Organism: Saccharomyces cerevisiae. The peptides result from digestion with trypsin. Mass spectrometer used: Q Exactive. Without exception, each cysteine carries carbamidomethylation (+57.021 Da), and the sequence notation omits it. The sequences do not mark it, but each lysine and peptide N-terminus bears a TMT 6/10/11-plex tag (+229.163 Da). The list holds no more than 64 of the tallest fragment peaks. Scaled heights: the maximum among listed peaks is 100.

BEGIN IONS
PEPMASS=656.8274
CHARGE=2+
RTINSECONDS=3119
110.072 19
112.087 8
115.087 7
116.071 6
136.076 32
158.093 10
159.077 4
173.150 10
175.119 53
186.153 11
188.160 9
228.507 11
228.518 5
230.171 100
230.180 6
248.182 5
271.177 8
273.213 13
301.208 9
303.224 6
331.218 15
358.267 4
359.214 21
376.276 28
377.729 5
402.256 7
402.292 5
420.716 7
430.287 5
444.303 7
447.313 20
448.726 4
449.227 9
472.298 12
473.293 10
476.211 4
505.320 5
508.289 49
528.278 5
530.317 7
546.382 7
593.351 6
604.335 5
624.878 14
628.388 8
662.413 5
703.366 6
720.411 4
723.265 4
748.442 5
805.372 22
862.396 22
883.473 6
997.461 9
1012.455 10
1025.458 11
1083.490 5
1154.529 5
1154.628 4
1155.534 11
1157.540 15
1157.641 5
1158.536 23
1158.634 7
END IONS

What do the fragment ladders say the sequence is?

A precursor at m/z 656.8274 with charge 2+ means a neutral mass of 1311.640 Da.

The y ions, taken from the C-terminus, build up from water plus a proton (19.018):
y1 175.119: +156.101 = R
y 508.289: +333.170 = unidentified residues
y 1012.455: +504.166 = unidentified residues
From: last y ion; to: whole peptide (MH+); difference: 300.19 = A with the terminal +229.16

Reading from the N-terminal end, the b series starts at a proton (1.007):
b1 301.208: +300.201 = A with the terminal +229.16
b2 402.256: +101.048 = T
b3 473.293: +71.037 = A
b4 530.317: +57.024 = G
b6 805.372: +275.055 = possibly C(+57.02) + D
b7 862.396: +57.024 = G
b8 1025.458: +163.062 = Y
Whole peptide (MH+, less water) minus the last b ion: 269.18 = possibly L/I + R

Across the two ladders, b 1025.458 to the complement of y 175.119: 113.08 = L/I

Putting the steps together: ATAG[275.055 Da]GYLR. This is not a full sequence. L stands for leucine or isoleucine, which have the same mass.

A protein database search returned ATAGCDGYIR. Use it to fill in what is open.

275.055 Da is C[+57.0215]D, whose residues add up to 275.058.
Peptide mass: 1311.644 Da (calculated).

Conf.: 99%
Annotation: 175.119: y1 | 508.289: y4 | 1012.455: y9 | 301.208: b1 | 402.256: b2 | 473.293: b3 | 530.317: b4 | 805.372: b6 | 862.396: b7 | 1025.458: b8 | 158.093: y1-NH3 | 271.177: y2-NH3 | 273.213: a1 | 997.461: a8 | 112.087: imm. R-NH3 | 136.076: imm. Y | 230.171: cleaved tag